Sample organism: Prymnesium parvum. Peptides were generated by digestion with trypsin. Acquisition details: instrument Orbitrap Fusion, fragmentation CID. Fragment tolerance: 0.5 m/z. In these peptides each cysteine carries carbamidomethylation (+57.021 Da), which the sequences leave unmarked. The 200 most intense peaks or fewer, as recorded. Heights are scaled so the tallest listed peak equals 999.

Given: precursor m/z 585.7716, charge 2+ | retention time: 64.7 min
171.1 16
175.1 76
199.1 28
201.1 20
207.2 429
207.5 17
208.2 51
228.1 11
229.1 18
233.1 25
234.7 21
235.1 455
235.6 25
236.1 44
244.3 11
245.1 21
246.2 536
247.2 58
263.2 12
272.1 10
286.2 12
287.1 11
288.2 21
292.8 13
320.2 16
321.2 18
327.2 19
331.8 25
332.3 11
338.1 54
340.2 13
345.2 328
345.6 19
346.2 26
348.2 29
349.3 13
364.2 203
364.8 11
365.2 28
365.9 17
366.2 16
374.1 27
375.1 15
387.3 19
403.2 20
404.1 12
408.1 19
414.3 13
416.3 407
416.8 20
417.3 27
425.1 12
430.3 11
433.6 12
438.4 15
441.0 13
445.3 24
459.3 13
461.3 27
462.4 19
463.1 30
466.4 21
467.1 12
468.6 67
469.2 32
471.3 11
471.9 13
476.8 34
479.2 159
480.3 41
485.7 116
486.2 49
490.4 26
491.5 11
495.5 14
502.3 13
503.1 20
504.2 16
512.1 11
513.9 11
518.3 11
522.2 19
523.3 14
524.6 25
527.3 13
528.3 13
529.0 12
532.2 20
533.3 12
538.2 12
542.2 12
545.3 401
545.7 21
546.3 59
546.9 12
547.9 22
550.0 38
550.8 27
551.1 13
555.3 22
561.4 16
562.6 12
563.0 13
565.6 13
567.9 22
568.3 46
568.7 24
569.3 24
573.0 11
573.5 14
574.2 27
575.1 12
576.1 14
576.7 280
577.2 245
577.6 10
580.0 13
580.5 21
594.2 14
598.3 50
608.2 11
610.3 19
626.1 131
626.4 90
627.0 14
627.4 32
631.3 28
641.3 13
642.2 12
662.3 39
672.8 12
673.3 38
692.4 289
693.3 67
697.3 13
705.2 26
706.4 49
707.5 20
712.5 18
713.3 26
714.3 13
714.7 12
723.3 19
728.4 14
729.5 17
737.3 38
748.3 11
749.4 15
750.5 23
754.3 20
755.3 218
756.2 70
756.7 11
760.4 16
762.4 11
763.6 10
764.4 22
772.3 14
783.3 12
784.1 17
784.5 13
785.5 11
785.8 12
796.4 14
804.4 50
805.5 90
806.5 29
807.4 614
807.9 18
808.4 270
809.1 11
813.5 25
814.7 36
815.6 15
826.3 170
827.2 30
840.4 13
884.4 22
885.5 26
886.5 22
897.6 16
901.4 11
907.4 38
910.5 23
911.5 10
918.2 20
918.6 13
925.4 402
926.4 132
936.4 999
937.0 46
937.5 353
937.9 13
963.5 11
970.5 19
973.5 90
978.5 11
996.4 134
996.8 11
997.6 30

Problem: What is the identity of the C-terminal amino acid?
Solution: Arginine, i.e. R.

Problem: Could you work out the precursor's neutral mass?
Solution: Neutral mass = 2 × (m/z − 1.00728) = 1169.529 Da.

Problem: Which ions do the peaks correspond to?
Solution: 175.1 y1, 246.2 y2, 345.2 y3, 416.3 y4, 545.3 y5, 692.4 y6, 807.4 y7, 936.4 y8, 235.1 b2, 364.2 b3, 479.2 b4, 626.4 b5, 755.3 b6, 826.3 b7, 925.4 b8, 996.4 b9, 737.3 b6-H2O, 907.4 b8-H2O, 207.2 a2, 576.7 parent-H2O²⁺, 480.3 b4 13C, 693.3 y6 13C, 756.2 b6 13C, 827.2 b7 13C, 926.4 b8 13C

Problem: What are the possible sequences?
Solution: AYEDFEAVAR
Estimated probability: 99%
Next best: none

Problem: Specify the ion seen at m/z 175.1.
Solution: m/z 175.1 is y1: the last residue (R), charge 1+.